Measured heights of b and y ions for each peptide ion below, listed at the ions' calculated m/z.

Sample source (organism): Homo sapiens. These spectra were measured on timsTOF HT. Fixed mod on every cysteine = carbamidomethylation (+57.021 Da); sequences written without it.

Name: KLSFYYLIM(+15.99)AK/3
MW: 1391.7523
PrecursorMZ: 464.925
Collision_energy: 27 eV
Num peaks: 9
242.19 31 b2
329.22 46 b3
365.19 55 y3
476.29 50 b4
478.27 85 y4
591.35 100 y5
639.35 86 b5
754.42 61 y6
802.41 25 b6

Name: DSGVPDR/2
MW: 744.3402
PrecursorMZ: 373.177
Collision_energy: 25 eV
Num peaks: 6
290.15 11 y2
359.16 10 b4
387.20 100 y3
486.27 13 y4
543.29 71 y5
630.32 15 y6

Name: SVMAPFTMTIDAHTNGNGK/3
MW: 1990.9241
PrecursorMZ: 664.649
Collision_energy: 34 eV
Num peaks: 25
245.12 33 y5^2
318.15 83 b3
364.18 49 y7^2
389.19 43 b4
399.70 100 y8^2
486.24 45 b5
489.24 22 y5
564.28 70 y11^2
590.29 62 y6
680.32 43 y13^2
727.35 35 y7
752.35 48 b14^2
753.85 72 y14^2
798.39 83 y8
802.38 85 y15^2
809.37 55 b15^2
837.88 69 b16^2
837.90 42 y16^2
894.91 32 b17^2
903.42 47 y17^2
913.41 45 y9
1026.50 47 y10
1127.54 40 y11
1258.58 41 y12
1359.63 50 y13

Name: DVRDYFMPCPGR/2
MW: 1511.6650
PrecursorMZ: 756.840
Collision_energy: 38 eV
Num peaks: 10
371.20 44 b3
486.23 48 b4
586.28 46 y5
717.32 54 y6
796.36 59 b6
864.39 54 y7
927.40 41 b7
1027.45 49 y8
1142.48 73 y9
1184.49 100 b9

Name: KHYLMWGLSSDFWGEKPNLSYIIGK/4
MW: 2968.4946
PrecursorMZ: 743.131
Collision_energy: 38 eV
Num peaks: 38
266.16 34 b2
317.22 23 y3
429.22 21 b3
430.22 36 b6^2
430.30 27 y4
458.73 42 b7^2
515.27 32 b8^2
542.31 29 b4
558.79 28 b9^2
566.84 34 y10^2
593.37 27 y5
602.30 33 b10^2
631.36 36 y11^2
659.87 30 y12^2
673.35 22 b5
680.40 14 y6
752.91 71 y13^2
793.48 18 y7
826.39 25 b13^2
826.45 33 y14^2
859.43 39 b6
883.96 50 y15^2
907.52 30 y8
916.45 33 b7
919.42 21 b15^2
927.48 100 y16^2
970.99 38 y17^2
1004.58 44 y9
1027.53 28 y18^2
1029.53 16 b8
1056.04 29 y19^2
1116.57 16 b9
1203.60 14 b10
1261.72 20 y11
1270.61 24 b21^2
1318.62 12 b11
1318.74 42 y12
1465.69 21 b12

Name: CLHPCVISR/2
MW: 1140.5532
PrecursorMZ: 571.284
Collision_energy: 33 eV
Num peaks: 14
262.15 2 y2
274.12 4 b2
375.24 4 y3
411.18 30 b3
474.30 5 y4
508.23 3 b4
634.33 9 y5
668.26 2 b5
731.39 100 y6
767.33 3 b6
868.45 15 y7
880.42 3 b7
967.45 3 b8
981.53 1 y8